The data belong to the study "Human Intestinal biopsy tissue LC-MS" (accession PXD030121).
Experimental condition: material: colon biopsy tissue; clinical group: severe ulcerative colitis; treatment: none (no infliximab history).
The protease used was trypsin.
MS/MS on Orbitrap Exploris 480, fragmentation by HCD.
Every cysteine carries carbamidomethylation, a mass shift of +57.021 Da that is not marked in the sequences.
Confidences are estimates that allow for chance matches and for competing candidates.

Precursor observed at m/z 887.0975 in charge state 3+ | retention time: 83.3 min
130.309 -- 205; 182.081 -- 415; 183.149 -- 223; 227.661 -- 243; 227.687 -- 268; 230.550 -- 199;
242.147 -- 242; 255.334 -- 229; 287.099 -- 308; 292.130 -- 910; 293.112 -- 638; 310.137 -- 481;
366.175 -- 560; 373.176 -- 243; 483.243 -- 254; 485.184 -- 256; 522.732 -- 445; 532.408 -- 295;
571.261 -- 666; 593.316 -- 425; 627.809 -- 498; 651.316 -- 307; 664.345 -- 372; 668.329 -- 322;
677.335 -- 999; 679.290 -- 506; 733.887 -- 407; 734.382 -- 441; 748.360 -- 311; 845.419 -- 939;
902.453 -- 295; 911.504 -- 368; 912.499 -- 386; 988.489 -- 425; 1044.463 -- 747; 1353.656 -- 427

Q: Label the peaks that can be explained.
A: 182.08 y1; 310.14 y2; 651.32 y5; 748.36 y6; 845.42 y7; 902.45 y8; 366.18 b3; 1044.46 b9; 522.73 b9^2; 571.26 b10^2; 627.81 b11^2; 1353.66 b12; 677.34 b12^2; 733.89 b13^2; 292.13 y2-H2O; 293.11 y2-NH3; 668.33 b12-H2O^2; 242.15 internal IQ; 485.18 internal PEEE; 664.35 internal PPPMIQ; 679.29 internal PPPEEE; 734.38 b13^2 M+1

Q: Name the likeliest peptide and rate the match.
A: DHLPPPEEEPLVLMCGPPPMIQY
Match probability: 0.90
Alternatives: none in contention

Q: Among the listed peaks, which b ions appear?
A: b3, b9, b10, b11, b12 and b13.

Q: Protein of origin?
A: NADH-cytochrome b5 reductase 3 (CYB5R3, P00387), residues 260 to 282.

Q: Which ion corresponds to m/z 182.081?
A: Assignment for m/z 182.081: y1, i.e. the last residue (Y), charge 1+.

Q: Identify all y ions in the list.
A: y1, y2, y5, y6, y7 and y8.